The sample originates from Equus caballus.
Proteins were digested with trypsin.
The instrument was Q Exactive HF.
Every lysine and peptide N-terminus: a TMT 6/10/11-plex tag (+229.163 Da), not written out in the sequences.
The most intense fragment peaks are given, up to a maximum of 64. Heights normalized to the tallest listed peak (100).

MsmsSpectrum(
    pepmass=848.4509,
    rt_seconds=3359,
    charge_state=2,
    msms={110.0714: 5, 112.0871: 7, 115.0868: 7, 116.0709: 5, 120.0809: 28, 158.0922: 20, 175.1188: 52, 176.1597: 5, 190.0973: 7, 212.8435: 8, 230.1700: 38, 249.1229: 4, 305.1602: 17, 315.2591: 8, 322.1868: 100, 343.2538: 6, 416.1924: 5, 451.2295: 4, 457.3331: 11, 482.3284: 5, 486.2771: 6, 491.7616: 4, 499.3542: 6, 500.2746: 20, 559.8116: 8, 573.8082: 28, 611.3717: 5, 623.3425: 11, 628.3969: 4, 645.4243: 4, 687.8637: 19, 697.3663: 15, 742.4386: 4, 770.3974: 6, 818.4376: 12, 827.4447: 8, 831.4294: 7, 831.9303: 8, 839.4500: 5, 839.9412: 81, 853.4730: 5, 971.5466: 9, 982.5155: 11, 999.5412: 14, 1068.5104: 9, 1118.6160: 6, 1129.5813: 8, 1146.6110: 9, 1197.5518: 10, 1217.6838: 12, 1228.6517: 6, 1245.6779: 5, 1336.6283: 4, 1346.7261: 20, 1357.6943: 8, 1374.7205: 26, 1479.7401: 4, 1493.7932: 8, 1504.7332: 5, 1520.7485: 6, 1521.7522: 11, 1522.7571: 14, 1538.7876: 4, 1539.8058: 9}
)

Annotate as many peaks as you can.
- y1 +R, 175.1188
- y2 +F, 322.1868
- y3 +E, 451.2295
- y5 +FV, 697.3663
- y8 +NQE, 1068.5104
- y9 +E, 1197.5518
- b1 +L, 343.2538
- b2 +R, 499.3542
- b3 +E, 628.3969
- b4 +N, 742.4386
- b6 +QE, 999.5412
- b6++, 500.2746
- b7 +F, 1146.6110
- b7++, 573.8082
- b8 +V, 1245.6779
- b8++, 623.3425
- b9 +E, 1374.7205
- b9++, 687.8637
- y1-NH3, 158.0922
- y2-NH3, 305.1602
- y10-NH3, 1336.6283
- b2-NH3, 482.3284
- b3-NH3, 611.3717
- b5-NH3, 853.4730
- b6-NH3, 982.5155
- b6-NH3++, 491.7616
- b7-NH3, 1129.5813
- b8-NH3, 1228.6517
- b9-NH3, 1357.6943
- a1, 315.2591
- a6, 971.5466
- a7, 1118.6160
- a8, 1217.6838
- a9, 1346.7261
- precursor-H2O++, 839.4500
- precursor-NH3++, 839.9412
- imm(R-NH3), 112.0871
- imm(F), 120.0809
- intact tag, 230.1700

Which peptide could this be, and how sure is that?
LRENQEFVEFR
Conf.: very strong

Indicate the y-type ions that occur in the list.
y1, y2, y3, y5, y8 and y9.

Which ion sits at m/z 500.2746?
The peak at m/z 500.2746 is assigned to b6++, which represents the first 6 residues (LRENQE), charge 2+.

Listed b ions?
b1, b2, b3, b4, b6, b7, b8 and b9.